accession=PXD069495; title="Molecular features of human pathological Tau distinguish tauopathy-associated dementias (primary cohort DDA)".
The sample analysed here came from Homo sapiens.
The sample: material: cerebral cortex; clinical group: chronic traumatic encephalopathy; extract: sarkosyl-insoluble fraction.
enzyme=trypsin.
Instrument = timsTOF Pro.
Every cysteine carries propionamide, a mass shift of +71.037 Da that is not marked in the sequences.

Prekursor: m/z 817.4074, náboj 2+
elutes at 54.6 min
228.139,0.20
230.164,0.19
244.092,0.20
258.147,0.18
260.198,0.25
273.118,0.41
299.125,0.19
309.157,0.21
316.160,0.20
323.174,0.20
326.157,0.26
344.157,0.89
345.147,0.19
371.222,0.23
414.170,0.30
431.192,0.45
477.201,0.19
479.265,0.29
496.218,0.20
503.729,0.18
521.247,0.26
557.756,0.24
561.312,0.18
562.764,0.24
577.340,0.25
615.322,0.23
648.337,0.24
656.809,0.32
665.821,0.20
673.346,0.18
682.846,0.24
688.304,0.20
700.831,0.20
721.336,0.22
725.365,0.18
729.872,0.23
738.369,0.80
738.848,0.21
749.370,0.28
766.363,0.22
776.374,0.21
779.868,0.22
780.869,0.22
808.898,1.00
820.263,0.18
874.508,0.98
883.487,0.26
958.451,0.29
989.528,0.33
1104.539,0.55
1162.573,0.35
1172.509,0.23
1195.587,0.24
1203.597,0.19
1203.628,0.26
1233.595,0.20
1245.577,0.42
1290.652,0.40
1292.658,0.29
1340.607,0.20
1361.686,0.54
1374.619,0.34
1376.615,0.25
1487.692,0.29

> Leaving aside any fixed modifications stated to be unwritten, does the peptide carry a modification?
None to report.

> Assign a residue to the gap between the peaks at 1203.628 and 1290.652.
Here the gap is 87.024, a match for serine (S) with its residue mass of 87.032.

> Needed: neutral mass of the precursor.
A neutral mass of 1632.800 Da follows from (m/z − 1.00728) × 2.

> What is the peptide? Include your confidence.
- SANASVDDSRLEELK: 0.99

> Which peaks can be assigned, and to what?
260.198 [y(2)+], 874.508 [y(7)+], 989.528 [y(8)+], 1104.539 [y(9)+], 1203.628 [y(10)+], 1290.652 [y(11)+], 1361.686 [y(12)+], 738.369 [y(13)++], 273.118 [b(3)+], 344.157 [b(4)+], 431.192 [b(5)+], 1245.577 [b(12)+], 1374.619 [b(13)+], 1487.692 [b(14)+], 371.222 [y(3)-H2O+], 414.170 [b(5)-NH3+], 316.160 [a(4)+], 808.898 [p-NH3++], 258.147 [int ASV]

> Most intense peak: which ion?
The peak at m/z 808.898 belongs to p-NH3++, i.e. the whole peptide after loss of ammonia.

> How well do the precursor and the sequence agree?
Computed m/z 817.4050, giving +2.9 ppm error.

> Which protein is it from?
Ubiquitin-like modifier-activating enzyme 1 (UBA1, P22314), residues 816 to 830.

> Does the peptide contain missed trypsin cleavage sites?
Yes: after R10 (1 in all).